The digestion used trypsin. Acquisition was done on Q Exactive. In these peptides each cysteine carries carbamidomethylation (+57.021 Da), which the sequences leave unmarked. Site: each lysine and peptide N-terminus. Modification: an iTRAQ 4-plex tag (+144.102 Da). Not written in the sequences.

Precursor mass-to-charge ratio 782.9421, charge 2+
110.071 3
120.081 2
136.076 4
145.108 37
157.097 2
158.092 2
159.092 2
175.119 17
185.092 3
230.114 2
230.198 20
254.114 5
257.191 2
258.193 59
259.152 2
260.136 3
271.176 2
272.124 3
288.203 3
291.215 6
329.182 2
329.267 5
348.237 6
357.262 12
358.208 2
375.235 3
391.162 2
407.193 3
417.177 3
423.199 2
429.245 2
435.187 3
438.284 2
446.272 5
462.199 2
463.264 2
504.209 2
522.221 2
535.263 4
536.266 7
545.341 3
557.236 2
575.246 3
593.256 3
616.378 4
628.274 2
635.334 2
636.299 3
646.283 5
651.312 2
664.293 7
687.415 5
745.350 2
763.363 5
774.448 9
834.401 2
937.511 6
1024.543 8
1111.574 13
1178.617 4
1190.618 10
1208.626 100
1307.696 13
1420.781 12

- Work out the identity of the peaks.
  m/z 175.119: y1+
m/z 288.203: y2+
m/z 375.235: y3+
m/z 446.272: y4+
m/z 545.341: y5+
m/z 616.378: y6+
m/z 687.415: y7+
m/z 774.448: y8+
m/z 937.511: y9+
m/z 1024.543: y10+
m/z 1111.574: y11+
m/z 1208.626: y12+
m/z 1307.696: y13+
m/z 258.193: b1+
m/z 357.262: b2+
m/z 158.092: y1-NH3+
m/z 271.176: y2-NH3+
m/z 358.208: y3-NH3+
m/z 429.245: y4-NH3+
m/z 1190.618: y12-H2O+
m/z 230.198: a1+
m/z 329.267: a2+
m/z 157.097: int PS-CO
m/z 185.092: int PS
m/z 230.114: int SAA
m/z 254.114: int PSS-H2O
m/z 272.124: int PSS
m/z 329.182: int SAAV
m/z 435.187: int PSSY
m/z 522.221: int PSSYS
m/z 593.256: int PSSYSA
m/z 136.076: imm(Y)
m/z 145.108: intact tag

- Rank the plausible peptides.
  1. LVPSSYSAAVASLR (prob. 99%)

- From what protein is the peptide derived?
  Calcium-transporting ATPase (Atp2b4, E9Q828), residues 1132 to 1145.